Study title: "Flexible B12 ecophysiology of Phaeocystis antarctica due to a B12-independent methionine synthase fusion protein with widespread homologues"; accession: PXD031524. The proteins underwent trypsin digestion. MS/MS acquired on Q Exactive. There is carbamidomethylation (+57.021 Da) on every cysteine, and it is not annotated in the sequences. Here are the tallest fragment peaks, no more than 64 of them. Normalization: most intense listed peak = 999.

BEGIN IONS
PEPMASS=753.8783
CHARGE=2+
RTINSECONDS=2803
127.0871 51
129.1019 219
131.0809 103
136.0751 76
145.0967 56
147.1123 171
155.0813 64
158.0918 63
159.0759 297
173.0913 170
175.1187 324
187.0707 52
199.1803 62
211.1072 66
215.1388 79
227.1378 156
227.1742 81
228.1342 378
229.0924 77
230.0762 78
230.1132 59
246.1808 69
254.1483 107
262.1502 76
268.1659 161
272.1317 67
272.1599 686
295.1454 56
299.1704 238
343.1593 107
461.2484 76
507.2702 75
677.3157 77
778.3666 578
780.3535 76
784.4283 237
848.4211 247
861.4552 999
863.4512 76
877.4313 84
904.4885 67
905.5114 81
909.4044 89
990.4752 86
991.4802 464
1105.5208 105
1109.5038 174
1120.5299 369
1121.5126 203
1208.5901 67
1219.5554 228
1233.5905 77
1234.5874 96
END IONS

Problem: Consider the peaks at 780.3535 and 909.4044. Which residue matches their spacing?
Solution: Difference 129.0509, in line with glutamate (E) (residue mass 129.0426).

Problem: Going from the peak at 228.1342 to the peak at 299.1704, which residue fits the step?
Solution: The spacing comes out at 71.0362. That corresponds to alanine (A), residue mass 71.0371.

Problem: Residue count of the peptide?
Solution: Length: 14 residues.

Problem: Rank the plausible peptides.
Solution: VQAVTVEGTDFANR (prob. 99%)

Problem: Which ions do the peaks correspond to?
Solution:
mz,ion
158.0918,y1-NH3
175.1187,y1
211.1072,b2-NH3
228.1342,b2
254.1483,int AVT-H2O
272.1317,y2-NH3
272.1599,int AVT
299.1704,b3
507.2702,y4
780.3535,y7
784.4283,b8
909.4044,y8
1208.5901,y11

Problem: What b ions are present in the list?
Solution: b2, b3 and b8.

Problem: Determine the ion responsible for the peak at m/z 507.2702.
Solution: The m/z 507.2702 peak is y4, meaning the last 4 residues (FANR), charge 1+.

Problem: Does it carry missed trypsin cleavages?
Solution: No missed cleavages.